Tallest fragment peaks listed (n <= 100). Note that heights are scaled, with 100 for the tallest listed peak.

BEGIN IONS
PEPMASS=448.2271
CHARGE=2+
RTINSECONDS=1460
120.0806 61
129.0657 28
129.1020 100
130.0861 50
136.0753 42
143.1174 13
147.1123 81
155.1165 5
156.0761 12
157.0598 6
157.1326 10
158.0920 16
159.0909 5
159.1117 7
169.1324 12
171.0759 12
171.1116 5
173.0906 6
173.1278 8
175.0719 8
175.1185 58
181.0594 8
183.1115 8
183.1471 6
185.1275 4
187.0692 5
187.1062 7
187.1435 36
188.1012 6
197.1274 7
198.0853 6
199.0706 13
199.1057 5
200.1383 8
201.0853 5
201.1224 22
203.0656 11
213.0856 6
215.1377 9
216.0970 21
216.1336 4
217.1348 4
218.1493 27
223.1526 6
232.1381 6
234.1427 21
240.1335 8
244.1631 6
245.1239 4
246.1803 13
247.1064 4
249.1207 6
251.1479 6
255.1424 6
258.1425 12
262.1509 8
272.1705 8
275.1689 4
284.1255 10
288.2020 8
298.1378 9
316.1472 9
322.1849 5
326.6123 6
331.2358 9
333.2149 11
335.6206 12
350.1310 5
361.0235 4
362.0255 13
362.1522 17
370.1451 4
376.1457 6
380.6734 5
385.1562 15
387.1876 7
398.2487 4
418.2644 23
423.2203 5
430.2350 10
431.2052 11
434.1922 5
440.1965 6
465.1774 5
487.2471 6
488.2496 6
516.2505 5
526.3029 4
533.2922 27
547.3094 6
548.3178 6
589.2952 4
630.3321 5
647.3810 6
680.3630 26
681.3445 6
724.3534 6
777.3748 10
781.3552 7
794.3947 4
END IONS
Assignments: 147.1123 is y1; 218.1493 is y2; 331.2358 is y3; 418.2644 is y4; 533.2922 is y5; 680.3630 is y6; 794.3947 is y7; 216.0970 is b2; 129.1020 is y1-H2O; 130.0861 is y1-NH3; 200.1383 is y2-H2O; 201.1224 is y2-NH3; 258.1425 is y5-H2O++; 777.3748 is y7-NH3; 198.0853 is b2-H2O; 199.0706 is b2-NH3; 188.1012 is a2; 298.1378 is internal N[Deamidated]SL-H2O; 316.1472 is internal N[Deamidated]SL; 350.1310 is internal FN[Deamidated]S; 387.1876 is internal N[Deamidated]SLA; 120.0806 is F immonium
Candidate: TNFN[Deamidated]SLAK, probability 99%
Chemical formula: C39H62N10O14
Calculated monoisotopic mass: 894.4447 Da
Share of listed intensity explained: 43%
Cleavages seen: 7 of 7
Precursor neutral mass: 894.440 Da
Order not fixed by the main ion series: none

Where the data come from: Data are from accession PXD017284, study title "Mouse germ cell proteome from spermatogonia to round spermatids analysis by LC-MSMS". Sample source (organism): Mus musculus. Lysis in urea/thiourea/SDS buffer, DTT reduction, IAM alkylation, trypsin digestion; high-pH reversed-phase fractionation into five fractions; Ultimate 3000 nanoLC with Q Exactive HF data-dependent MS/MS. Sample conditions: material: male germ cells; fraction: fraction 1. Digestion enzyme: trypsin. Instrument and fragmentation method: Q Exactive HF, HCD.